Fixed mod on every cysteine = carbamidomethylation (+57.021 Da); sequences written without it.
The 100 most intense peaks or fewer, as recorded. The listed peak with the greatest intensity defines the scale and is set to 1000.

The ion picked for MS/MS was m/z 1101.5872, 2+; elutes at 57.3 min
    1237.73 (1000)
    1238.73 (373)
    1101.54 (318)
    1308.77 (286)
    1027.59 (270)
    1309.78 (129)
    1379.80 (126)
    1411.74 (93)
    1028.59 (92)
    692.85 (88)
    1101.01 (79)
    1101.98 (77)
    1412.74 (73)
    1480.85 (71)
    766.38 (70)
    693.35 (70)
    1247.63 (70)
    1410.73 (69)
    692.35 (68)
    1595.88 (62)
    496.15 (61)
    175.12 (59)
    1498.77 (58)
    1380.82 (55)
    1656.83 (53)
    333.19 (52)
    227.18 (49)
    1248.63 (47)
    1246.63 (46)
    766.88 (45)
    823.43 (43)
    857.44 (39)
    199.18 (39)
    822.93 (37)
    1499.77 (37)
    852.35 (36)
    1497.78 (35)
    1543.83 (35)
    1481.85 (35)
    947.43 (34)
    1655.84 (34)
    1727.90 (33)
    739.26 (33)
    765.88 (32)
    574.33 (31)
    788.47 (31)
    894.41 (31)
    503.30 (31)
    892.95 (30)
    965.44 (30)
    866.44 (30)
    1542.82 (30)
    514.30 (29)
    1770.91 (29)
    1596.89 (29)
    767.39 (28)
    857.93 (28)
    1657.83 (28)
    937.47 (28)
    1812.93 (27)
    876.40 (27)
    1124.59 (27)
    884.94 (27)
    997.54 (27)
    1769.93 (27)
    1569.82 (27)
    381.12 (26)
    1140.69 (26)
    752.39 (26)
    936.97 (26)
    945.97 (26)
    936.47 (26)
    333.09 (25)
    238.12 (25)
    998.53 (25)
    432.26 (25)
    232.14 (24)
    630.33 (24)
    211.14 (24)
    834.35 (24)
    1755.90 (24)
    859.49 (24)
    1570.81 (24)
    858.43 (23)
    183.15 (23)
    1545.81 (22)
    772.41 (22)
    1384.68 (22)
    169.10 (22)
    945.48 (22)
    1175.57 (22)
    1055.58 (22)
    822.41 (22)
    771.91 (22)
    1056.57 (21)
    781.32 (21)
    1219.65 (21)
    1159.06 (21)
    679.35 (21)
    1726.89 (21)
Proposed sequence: LLYGCDTAAPLPAATLAAVTGR
How sure: 99%
Next best: none
Molecular formula: C97H160N26O30S
Bonds covered: 18 of 21
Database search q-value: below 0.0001
From protein: Adenosylcobinamide kinase (cobU, Q0RFG5)
Protein positions: 196-217
Measured neutral mass: 2201.160 Da
Labelled peaks:
169.10 → int AP
175.12 → y1
183.15 → int PL-CO
199.18 → a2
211.14 → int PL
227.18 → b2
232.14 → y2
333.09 → int GCD
333.19 → y3
381.12 → int YGC
432.26 → y4
496.15 → int YGCD
503.30 → y5
514.30 → y11++
574.33 → y6
788.47 → y8
859.49 → y9
876.40 → b8-H2O
894.41 → b8
947.43 → b9-H2O
965.44 → b9
1027.59 → y11
1028.59 → y11 iso1
1140.69 → y12
1175.57 → b11
1237.73 → y13
1238.73 → y13 iso1
1308.77 → y14
1309.78 → y14 iso1
1379.80 → y15
1380.82 → y15 iso1
1480.85 → y16
1481.85 → y16 iso1
1595.88 → y17
1596.89 → y17 iso1
1755.90 → y18
1812.93 → y19

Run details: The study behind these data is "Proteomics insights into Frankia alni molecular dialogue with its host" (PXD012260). Sample species: Frankia alni ACN14a. Sample conditions: strain: ACN14a. Protease used: trypsin. The measurements were made on Q Exactive.